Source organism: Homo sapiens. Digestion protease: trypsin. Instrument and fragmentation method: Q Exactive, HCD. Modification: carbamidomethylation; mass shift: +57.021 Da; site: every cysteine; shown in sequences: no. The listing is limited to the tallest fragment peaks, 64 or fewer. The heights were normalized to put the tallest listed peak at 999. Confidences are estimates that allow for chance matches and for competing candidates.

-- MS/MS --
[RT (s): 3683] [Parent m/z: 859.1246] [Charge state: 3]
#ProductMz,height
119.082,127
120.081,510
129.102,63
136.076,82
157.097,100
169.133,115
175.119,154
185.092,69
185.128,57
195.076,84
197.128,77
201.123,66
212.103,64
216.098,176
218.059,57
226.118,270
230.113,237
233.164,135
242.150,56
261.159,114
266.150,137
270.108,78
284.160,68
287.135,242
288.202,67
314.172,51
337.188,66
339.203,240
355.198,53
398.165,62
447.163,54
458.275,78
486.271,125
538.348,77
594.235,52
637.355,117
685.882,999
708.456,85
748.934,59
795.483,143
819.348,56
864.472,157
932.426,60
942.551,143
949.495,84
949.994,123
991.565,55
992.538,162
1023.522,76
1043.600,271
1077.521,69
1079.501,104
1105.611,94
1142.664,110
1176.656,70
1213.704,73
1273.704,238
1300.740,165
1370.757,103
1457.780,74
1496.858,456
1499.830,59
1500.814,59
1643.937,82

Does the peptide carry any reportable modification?
Modifications to report: none.

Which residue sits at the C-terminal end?
That is arginine (R).

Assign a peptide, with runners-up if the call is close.
TQGCFPQLFPVSAVTFSGIHLLR - 99%

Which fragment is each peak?
y1 = 175.119, y2 = 288.202, y4 = 538.348, y6 = 708.456, y7 = 795.483, y8 = 942.551, y9 = 1043.600, y10 = 1142.664, y11 = 1213.704, y12 = 1300.740, y14 = 1496.858, y14²⁺ = 748.934, y15 = 1643.937, y18²⁺ = 991.565, b2 = 230.113, b3 = 287.135, b4 = 447.163, b5 = 594.235, b7 = 819.348, b8 = 932.426, b9 = 1079.501, b2-H2O = 212.103, b3-NH3 = 270.108, int(PV-CO) = 169.133, int(PV) = 197.128, int(VT) = 201.123, int(GC) = 218.059, int(PQ) = 226.118, int(LF-CO) = 233.164, int(QL) = 242.150, int(LF) = 261.159, int(PVS-H2O) = 266.150, int(PVS) = 284.160, int(PQL) = 339.203, int(PVSA) = 355.198, int(FPQL) = 486.271, imm(F) = 120.081

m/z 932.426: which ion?
m/z 932.426 is b8: the first 8 residues (TQGCFPQL), charge 1+.

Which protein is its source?
GTP-binding protein 8 (GTPBP8, Q8N3Z3), residues 251 to 273.

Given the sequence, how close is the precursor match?
Theory gives m/z 859.1212; the error is then +4.0 ppm.